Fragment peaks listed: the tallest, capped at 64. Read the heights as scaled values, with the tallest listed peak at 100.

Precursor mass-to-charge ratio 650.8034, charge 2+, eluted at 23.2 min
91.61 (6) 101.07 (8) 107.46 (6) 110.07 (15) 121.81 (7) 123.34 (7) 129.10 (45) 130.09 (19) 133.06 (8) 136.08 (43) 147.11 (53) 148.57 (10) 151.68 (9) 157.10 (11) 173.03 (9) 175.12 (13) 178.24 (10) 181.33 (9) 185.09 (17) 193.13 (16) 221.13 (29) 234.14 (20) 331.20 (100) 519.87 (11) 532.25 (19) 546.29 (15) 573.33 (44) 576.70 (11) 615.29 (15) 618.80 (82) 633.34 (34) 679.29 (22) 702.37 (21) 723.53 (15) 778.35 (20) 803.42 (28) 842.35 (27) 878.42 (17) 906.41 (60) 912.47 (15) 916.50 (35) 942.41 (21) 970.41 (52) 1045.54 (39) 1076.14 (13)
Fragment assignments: 147.11 [y1 +K]; 234.14 [y2 +S]; 331.20 [y3 +P]; 532.25 [b4]; 679.29 [b5 +M(+15.99)]; 842.35 [b6 +Y]; 970.41 [b7 +Q]; 129.10 [y1-18]; 130.09 [y1-17]; 615.29 [b5-64]; 778.35 [b6-64]; 906.41 [b7-64]; 942.41 [a7]; 618.80 [precursor-64(2+)]; 101.07 [imm Q]; 136.08 [imm Y]
Assignment: (+26.02)-ARYDM(+15.99)YQPSK
How sure: low
Next best: none
Precursor neutral mass: 1299.592 Da

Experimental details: The sample was obtained from Prevotella intermedia ATCC 25611 = DSM 20706. Experimental condition: strain: ATCC 25611; medium: brain-heart infusion and tryptic soy broth with hemin, vitamin K and cysteine; time: 24 h growth. Protease used: trypsin. The experiment used Orbitrap Fusion Lumos as its mass spectrometer.